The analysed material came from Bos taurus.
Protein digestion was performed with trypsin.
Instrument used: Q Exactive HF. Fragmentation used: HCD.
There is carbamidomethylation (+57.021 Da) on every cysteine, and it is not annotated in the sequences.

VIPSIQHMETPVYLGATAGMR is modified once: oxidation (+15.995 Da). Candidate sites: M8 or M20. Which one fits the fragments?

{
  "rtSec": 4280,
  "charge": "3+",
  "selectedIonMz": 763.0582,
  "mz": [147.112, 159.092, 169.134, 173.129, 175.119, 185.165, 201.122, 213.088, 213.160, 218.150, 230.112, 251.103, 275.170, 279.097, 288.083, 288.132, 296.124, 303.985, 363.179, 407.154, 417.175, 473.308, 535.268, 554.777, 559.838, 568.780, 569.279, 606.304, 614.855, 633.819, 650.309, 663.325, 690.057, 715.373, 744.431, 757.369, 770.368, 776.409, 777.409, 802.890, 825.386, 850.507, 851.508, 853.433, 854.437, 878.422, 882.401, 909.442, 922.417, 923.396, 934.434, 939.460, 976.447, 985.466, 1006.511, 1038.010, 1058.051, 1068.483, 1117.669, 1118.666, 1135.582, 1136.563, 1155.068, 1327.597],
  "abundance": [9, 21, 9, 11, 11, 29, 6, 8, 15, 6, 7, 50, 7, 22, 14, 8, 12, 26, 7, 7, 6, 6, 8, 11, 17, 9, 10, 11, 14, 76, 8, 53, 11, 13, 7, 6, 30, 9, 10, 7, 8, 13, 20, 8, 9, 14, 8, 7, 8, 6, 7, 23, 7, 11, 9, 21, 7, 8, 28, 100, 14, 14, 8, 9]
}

Fits M8, not M20: y7 at 663.325, y9 at 939.460 and y11 at 1135.582. The answer is M8, corresponding to VIPSIQHM[Oxidation]ETPVYLGATAGMR.

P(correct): 99%
Labelled peaks:
y7: 663.325
a2: 185.165
y9: 939.460
y19^2+: 1038.010
b2: 213.160
y11: 1135.582
y1: 175.119
y6: 606.304
y8: 776.409
y5: 535.268
y15^2+: 825.386
internal-GAT: 230.112
y3: 363.179
Another precursor seems to contribute: DYQPGITYIVVQK/2 at m/z 762.41, with y1 147.112, y2 275.170, b2 279.097, b3 407.154, y4 473.308, y7 850.507, y10 1117.669